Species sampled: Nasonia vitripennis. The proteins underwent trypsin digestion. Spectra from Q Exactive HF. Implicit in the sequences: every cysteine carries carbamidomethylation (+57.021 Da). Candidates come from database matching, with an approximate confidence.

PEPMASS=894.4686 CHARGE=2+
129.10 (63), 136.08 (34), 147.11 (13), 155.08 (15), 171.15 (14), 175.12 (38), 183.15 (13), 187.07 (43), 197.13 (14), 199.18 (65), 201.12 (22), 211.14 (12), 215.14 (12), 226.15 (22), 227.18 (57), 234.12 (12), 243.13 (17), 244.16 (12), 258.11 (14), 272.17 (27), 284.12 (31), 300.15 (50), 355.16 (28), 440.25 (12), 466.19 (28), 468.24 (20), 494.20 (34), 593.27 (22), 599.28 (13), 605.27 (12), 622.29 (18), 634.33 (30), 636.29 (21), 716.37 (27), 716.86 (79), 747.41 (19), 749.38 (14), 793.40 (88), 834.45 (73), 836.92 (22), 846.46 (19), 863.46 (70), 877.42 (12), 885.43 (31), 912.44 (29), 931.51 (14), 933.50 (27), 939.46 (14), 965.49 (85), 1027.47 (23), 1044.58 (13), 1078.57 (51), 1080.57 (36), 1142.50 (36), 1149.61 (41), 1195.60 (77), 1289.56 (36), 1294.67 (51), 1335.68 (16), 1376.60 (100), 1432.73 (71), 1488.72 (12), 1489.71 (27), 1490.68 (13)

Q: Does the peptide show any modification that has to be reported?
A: No.

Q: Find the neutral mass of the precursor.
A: Evaluating 2 × (m/z − 1.00728) gives 1786.923 Da.

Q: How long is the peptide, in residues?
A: 16 residues in total.

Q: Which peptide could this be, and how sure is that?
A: LLEPGEALMSLTNFPR
Est. probability: 99%

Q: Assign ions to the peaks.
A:
mz,ion
965.49,y8
716.86,y13^2+
834.45,y7
1432.73,y13
199.18,a2
227.18,b2
1078.57,y9
1149.61,y10
175.12,y1
284.12,internal EPG
634.33,y5
355.16,internal PGEA
272.17,y2
468.24,internal PGEAL
747.41,y6
1335.68,y12
258.11,internal GEA
599.28,internal PGEALM
Looks chimeric with: EGLISFDDYIMCAVR [z=2] - b2 187.07, b3 300.15, y6 749.38, y7 912.44, y8 1027.47, y9 1142.50, y10 1289.56, y11 1376.60